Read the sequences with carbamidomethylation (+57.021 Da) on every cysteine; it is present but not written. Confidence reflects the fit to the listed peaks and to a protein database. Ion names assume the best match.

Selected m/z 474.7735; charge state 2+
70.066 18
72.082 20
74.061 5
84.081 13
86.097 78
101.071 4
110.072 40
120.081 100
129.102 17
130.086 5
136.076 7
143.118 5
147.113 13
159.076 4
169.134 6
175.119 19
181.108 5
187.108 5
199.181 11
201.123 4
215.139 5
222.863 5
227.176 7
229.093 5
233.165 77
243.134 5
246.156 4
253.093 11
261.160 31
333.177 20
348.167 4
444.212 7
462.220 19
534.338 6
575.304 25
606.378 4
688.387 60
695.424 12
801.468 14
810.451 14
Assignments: K-NH3 immonium at 84.081 | L/I immonium at 86.097 | F immonium at 120.081 | y1-H2O+ at 129.102 | y1-NH3+ at 130.086 | y1+ at 147.113 | internal LL-CO at 199.181 | internal IE-CO at 215.139 | internal LL at 227.176 | a2+ at 233.165 | internal IE at 243.134 | b2+ at 261.160 | y3+ at 333.177 | y4-H2O+ at 444.212 | y4+ at 462.220 | y5+ at 575.304 | y6+ at 688.387 | y7+ at 801.468
First choice: FLLIEGEK
Posterior probability: 99%
Next best: none
Chemical formula: C45H73N9O13; Theoretical neutral mass: 947.5328 Da; Share of listed intensity explained: 71%; Bond coverage: 6 of 7; Neutral mass: 947.532 Da

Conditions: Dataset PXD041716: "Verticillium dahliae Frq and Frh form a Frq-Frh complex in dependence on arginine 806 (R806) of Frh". The biological source of the sample is Verticillium dahliae JR2. Conditions of this sample: strain: JR2; material: mycelium; medium: simulated xylem medium; time: 2 days; extract: GFP pull-down eluate. The protein sample was treated with trypsin for digestion. The instrument was Q Exactive HF. The software merged each recognised isotope cluster into one peak at charge 1.